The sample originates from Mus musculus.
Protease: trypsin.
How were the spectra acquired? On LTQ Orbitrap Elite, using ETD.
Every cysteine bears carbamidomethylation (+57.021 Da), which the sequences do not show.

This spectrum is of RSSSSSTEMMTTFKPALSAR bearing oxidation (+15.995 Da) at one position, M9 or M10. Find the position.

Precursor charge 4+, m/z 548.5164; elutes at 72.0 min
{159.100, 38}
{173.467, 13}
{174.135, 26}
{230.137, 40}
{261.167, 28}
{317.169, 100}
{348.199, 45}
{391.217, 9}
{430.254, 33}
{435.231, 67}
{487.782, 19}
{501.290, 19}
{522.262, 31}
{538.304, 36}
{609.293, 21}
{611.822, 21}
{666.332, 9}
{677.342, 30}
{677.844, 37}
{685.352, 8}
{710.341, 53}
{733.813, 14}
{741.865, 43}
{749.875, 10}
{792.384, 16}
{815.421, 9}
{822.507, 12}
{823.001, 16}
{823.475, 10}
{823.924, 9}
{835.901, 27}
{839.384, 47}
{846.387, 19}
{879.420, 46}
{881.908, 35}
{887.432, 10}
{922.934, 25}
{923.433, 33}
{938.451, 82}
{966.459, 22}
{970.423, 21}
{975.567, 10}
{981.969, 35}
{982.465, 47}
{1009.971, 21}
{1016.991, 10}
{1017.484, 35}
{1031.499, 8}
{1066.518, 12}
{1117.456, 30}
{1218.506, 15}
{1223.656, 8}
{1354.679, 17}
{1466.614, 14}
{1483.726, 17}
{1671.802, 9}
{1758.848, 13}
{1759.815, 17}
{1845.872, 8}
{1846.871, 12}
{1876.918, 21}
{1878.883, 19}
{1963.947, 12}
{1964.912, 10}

The position is M10, as in RSSSSSTEMM[Oxidation]TTFKPALSAR. Ion(s) z11++ at 611.822 and c9 at 970.423: match for M10, no match for M9.

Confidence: 99%
Fragment assignments: 159.100 = z1; 174.135 = c1; 230.137 = z2; 261.167 = c2; 317.169 = z3; 348.199 = c3; 430.254 = z4; 435.231 = c4; 487.782 = z9++; 501.290 = z5; 522.262 = c5; 538.304 = z10++; 609.293 = c6; 611.822 = z11++; 677.342 = z12++; 677.844 = z12++ iso1; 710.341 = c7; 733.813 = c13++; 741.865 = z13++; 792.384 = z14++; 835.901 = z15++; 839.384 = c8; 846.387 = c15++; 879.420 = z16++; 881.908 = c16++; 922.934 = z17++; 923.433 = z17++ iso1; 938.451 = c17++; 966.459 = z18++; 970.423 = c9; 975.567 = z9+H; 981.969 = c18++; 982.465 = c18++ iso1; 1009.971 = z19++; 1017.484 = c19++; 1117.456 = c10; 1218.506 = c11; 1354.679 = z12+H; 1466.614 = c13; 1483.726 = z13+H; 1671.802 = z15+H; 1758.848 = z16+H; 1845.872 = z17+H; 1846.871 = z17+H iso1